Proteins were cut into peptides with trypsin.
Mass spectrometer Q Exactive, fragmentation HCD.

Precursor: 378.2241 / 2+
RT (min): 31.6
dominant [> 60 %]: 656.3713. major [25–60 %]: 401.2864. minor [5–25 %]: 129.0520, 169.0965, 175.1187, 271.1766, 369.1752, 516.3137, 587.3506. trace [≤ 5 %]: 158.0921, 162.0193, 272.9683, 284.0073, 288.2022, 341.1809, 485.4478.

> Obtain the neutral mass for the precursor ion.
Using (m/z − 1.00728) × 2, the mass is 754.434 Da.

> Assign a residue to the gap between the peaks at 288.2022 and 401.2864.
Here the gap is 113.0842, a match for leucine or isoleucine (L/I) with its residue mass of 113.0841.

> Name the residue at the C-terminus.
Arginine, symbol R.

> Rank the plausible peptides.
PAADILR
Reliability: strong, 90%

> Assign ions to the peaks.
401.2864 is y3, 175.1187 is y1, 587.3506 is y5, 169.0965 is b2, 516.3137 is y4, 271.1766 is y2-NH3, 288.2022 is y2, 158.0921 is y1-NH3

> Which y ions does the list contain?
y1, y2, y3, y4 and y5.